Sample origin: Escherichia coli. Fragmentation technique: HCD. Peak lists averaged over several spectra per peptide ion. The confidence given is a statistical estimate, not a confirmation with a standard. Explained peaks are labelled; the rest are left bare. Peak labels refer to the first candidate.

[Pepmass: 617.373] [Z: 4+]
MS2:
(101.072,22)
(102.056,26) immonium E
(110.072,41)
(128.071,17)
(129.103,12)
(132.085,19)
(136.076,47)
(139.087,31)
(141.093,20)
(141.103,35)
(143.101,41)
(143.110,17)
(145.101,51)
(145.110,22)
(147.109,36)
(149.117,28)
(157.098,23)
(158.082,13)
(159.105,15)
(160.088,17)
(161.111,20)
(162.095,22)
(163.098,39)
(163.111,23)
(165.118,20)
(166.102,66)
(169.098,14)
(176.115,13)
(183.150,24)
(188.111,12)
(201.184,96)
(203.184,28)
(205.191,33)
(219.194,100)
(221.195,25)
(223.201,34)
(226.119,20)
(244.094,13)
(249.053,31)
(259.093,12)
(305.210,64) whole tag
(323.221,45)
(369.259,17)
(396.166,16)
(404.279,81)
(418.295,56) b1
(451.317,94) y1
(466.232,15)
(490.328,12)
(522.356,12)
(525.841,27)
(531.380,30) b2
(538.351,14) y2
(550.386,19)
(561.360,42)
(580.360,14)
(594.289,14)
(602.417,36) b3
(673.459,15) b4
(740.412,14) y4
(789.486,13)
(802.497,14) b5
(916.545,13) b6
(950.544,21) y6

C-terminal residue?
Residue: lysine (K).

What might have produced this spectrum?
{"[+304.2054]-LIAAENPAK[+304.2054]PLSDSK[+304.2054]": "high"}

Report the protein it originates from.
RNA polymerase sigma-54 factor (rpoN, P24255), residues 427 to 441.

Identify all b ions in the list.
b1, b2, b3, b4, b5 and b6.

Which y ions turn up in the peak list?
y1, y2, y4 and y6.